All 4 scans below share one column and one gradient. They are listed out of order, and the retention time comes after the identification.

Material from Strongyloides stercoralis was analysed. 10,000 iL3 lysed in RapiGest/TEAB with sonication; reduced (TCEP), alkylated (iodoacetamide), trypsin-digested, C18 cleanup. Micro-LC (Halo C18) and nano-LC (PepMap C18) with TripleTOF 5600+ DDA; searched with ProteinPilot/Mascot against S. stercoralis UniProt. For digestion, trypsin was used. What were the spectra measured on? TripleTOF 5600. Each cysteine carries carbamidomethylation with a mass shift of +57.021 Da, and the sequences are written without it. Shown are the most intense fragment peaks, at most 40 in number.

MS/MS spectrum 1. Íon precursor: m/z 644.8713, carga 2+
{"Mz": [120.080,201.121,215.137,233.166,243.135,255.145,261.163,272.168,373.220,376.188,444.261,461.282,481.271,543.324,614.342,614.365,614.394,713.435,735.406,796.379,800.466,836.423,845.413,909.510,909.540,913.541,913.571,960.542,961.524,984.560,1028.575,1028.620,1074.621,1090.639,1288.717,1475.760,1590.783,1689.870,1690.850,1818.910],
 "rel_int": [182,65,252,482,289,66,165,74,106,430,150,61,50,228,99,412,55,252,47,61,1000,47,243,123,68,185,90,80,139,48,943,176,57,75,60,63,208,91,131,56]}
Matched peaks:
mz,ion
800.466,y8
1028.575,y10
233.166,a2
376.188,b3
614.365,y6
713.435,y7
543.324,y5
913.541,y9
120.080,imm F
261.163,b2
444.261,y4
373.220,y3
272.168,y2
255.145,y2-NH3
Likeliest peptide: FIDISVAVATPR
Probability: 0.99
Alternatives: none
Eluted at 14.8 min

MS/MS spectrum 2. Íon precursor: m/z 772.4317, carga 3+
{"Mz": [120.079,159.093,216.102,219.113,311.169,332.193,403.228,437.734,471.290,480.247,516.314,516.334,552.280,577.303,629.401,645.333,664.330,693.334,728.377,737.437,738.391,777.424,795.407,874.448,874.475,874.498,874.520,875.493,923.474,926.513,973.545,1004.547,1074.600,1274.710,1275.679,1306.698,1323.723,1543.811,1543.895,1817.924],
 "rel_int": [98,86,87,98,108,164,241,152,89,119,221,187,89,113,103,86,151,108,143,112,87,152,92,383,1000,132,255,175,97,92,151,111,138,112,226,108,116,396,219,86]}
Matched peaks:
mz,ion
874.475,y8
403.228,b4
1275.679,y12
516.314,b5
332.193,b3
777.424,y7
437.734,y8++
664.330,y6
973.545,y9
1074.600,y10
311.169,int. NPV
629.401,b6
219.113,b2
120.079,imm F
Likeliest peptide: AFIALITNPVNSTVPIASEVMK
Probability: 0.98
Alternatives: none
Eluted at 20.8 min

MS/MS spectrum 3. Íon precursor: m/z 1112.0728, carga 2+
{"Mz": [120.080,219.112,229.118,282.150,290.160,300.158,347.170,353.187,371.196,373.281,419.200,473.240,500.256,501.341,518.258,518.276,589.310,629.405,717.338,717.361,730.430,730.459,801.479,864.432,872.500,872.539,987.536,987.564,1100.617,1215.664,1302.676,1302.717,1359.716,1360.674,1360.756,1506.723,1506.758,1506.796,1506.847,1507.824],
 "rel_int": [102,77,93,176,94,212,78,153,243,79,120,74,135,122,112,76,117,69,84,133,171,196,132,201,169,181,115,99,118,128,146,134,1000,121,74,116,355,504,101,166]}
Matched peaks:
mz,ion
1359.716,y13
1506.796,y14
371.196,b4
300.158,b3
864.432,b8
730.459,y6
282.150,b3-H2O
353.187,b4-H2O
1302.676,y12
500.256,b5-H2O
717.361,b7
801.479,y7
1215.664,y11
501.341,y4
1100.617,y10
589.310,b6
987.536,y9
518.258,b5
120.080,imm F
229.118,b2
373.281,y3
347.170,int. FAQ
219.112,int. AF
629.405,y5
Likeliest peptide: EVAAFAQFGSDLDAATQQLLK
Probability: 0.99
Alternatives: none
Eluted at 21.9 min

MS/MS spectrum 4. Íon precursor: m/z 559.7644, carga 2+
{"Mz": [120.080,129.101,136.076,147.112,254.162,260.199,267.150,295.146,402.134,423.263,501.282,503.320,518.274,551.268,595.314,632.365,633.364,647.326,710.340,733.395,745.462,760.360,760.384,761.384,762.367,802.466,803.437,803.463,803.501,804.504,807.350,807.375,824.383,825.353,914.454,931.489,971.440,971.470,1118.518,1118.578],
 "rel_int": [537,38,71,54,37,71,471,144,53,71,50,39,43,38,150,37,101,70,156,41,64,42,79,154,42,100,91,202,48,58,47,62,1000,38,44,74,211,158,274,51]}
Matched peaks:
mz,ion
824.383,y7
120.080,imm F
267.150,a2
1118.518,p
710.340,y6
595.314,y5
295.146,b2
423.263,y3
260.199,y2
136.076,imm Y
147.112,y1
807.350,y7-NH3
129.101,y1-H2O
Likeliest peptide: FFNDGDYLK
Probability: 0.99
Alternatives: none
Eluted at 11.8 min